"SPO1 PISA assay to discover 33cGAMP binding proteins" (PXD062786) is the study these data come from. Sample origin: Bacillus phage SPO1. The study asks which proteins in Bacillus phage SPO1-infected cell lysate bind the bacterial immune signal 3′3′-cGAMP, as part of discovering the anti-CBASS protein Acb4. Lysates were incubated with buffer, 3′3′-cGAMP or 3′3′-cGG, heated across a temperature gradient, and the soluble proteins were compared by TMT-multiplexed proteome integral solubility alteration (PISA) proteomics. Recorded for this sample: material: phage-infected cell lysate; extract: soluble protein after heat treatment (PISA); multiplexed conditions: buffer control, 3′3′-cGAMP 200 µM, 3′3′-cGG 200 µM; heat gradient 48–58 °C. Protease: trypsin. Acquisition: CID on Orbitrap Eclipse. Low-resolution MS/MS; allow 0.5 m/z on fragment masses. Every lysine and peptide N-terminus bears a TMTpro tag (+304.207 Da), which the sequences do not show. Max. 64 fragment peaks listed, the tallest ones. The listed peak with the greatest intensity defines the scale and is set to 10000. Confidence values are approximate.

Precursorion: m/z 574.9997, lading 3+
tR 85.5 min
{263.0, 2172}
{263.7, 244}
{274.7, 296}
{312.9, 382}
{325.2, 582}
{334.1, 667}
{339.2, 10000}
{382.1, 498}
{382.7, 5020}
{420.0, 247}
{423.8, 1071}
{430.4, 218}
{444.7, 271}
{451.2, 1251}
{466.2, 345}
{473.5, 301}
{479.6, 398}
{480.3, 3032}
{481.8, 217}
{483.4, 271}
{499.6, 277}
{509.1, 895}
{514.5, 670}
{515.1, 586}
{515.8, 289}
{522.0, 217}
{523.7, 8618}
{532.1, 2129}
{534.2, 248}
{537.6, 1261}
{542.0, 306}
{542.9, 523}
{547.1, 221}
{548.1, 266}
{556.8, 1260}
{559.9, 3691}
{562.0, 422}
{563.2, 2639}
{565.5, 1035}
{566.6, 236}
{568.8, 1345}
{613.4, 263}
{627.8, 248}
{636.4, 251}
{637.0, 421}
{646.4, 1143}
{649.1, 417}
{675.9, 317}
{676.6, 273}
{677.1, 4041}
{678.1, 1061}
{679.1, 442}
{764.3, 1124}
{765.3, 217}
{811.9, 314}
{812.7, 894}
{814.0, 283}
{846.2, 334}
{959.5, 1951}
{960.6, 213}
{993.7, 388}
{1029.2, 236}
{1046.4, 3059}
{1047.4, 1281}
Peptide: LEQNGLSPEK
Confidence: 98%
Intensity explained: 62%
Bonds covered: 4 of 9
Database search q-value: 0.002
Assignments: y3²⁺ at 339.2; y4²⁺ at 382.7; b5²⁺ at 423.8; y1 at 451.2; b6²⁺ at 480.3; b7²⁺ at 523.7; y2-NH3 or b8-H2O²⁺ at 563.2; precursor-H2O³⁺ at 568.8; y3 at 677.1; y3 M+1 at 678.1; y4 at 764.3; y4 M+1 at 765.3; b6 at 959.5; b6 M+1 at 960.6; b7 at 1046.4; b7 M+1 at 1047.4